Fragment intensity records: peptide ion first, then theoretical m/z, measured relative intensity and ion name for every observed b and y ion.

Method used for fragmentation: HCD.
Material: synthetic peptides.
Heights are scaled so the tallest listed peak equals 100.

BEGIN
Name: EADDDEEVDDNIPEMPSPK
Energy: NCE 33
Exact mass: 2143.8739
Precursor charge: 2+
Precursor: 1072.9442
147.11 <6> = y1+
201.09 <6> = b2+
244.17 <33> = y2+
331.20 <5> = y3+
428.25 <48> = y4+
546.17 <5> = b5+
559.29 <27> = y5+
675.21 <8> = b6+
688.33 <4> = y6+
785.39 <100> = y7+
898.47 <4> = y8+
1012.51 <6> = y9+
1127.54 <8> = y10+
1242.57 <22> = y11+
1341.64 <11> = y12+
1470.68 <9> = y13+
END

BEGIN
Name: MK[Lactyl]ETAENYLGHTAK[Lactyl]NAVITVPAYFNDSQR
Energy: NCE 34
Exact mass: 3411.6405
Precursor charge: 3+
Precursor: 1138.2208
175.12 <11> = y1+
303.18 <2> = y2+
332.16 <19> = b2+
390.21 <17> = y3+
461.21 <11> = b3+
505.24 <1> = y4+
549.25 <5> = y9++
562.25 <3> = b4+
619.28 <2> = y5+
633.29 <2> = b5+
755.39 <1> = y13++
762.33 <2> = b6+
766.35 <6> = y6+
859.91 <3> = b14++
876.38 <1> = b7+
916.93 <3> = b15++
929.41 <7> = y7+
952.45 <6> = b16++
1000.45 <5> = y8+
1039.44 <1> = b8+
1097.50 <100> = y9+
1152.52 <1> = b9+
1196.57 <9> = y10+
1297.62 <20> = y11+
1410.70 <15> = y12+
1447.65 <2> = b12+
1509.77 <5> = y13+
1580.81 <1> = y14+
1718.81 <2> = b14+
END

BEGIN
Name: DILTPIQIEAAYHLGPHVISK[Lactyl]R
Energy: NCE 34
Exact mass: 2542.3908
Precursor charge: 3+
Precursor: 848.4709
175.12 <46> = y1+
229.12 <100> = b2+
342.20 <31> = b3+
443.25 <20> = b4+
462.27 <13> = y3+
575.35 <13> = y4+
608.35 <14> = y10++
674.42 <10> = y5+
760.92 <15> = y13++
825.44 <26> = y14++
881.98 <24> = y15++
908.53 <36> = y7+
946.01 <41> = y16++
965.55 <96> = y8+
1002.55 <12> = y17++
1051.08 <96> = y18++
1078.64 <39> = y9+
1215.70 <42> = y10+
1378.76 <21> = y11+
1449.80 <17> = y12+
1520.83 <16> = y13+
END

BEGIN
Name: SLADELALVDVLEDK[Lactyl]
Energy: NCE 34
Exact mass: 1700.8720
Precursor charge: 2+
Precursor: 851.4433
201.12 <100> = b2+
272.16 <17> = b3+
387.19 <24> = b4+
463.20 <29> = y3+
516.23 <12> = b5+
576.29 <58> = y4+
629.31 <11> = b6+
675.36 <43> = y5+
700.35 <11> = b7+
790.38 <58> = y6+
889.45 <58> = y7+
1002.54 <75> = y8+
1073.57 <84> = y9+
1186.66 <36> = y10+
1315.70 <19> = y11+
1430.73 <31> = y12+
1501.76 <25> = y13+
END